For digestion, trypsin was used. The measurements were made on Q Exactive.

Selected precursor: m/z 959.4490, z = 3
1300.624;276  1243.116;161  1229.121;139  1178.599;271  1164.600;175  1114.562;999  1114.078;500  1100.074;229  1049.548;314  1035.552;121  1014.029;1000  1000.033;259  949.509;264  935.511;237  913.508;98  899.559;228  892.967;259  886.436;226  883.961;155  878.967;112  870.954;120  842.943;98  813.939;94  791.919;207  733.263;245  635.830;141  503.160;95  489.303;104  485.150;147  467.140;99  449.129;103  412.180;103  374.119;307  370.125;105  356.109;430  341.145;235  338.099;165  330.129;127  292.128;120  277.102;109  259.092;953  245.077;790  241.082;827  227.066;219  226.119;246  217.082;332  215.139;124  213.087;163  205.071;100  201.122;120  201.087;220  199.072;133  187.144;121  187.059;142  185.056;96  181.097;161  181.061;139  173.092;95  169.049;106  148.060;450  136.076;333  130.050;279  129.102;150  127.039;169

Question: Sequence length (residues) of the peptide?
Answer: Number of residues: 25.

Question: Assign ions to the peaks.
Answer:
y1-18	130.05
y1	148.06
internal-EA-28	173.09
a2	187.14
internal-EA	201.09
b2	215.14
internal-ED-28	217.08
internal-ED-18	227.07
internal-ED	245.08
y2-18	259.09
y2	277.10
internal-EAE	330.13
y3-18	374.12
y4-18	503.16
b11^2+	635.83
b14^2+	791.92
b16-18^2+	883.96
b8	886.44
b16^2+	892.97
b17^2+	949.51
b18^2+	1014.03
b19^2+	1049.55
b20^2+	1114.08
b21^2+	1178.60
b22^2+	1243.12
b23^2+	1300.62

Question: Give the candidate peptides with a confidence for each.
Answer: ITQSGQRDLDRIAQTTLEAEEEDEE - 0.99

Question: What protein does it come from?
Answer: 40S ribosomal protein S19 (AA0117_g7417, A0A4Q4NC82, Alternaria alternata), residues 124 to 148 (other genes whose proteins hold it: 1).

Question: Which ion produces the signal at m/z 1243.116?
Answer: m/z 1243.116 represents b22^2+, namely the first 22 residues (ITQSGQRDLDRIAQTTLEAEEE), charge 2+.

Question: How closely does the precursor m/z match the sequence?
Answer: Error in ppm: -2.3 (calculated m/z 959.4512).

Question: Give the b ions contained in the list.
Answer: b2, b8, b11, b14, b16, b17, b18, b19, b20, b21, b22 and b23.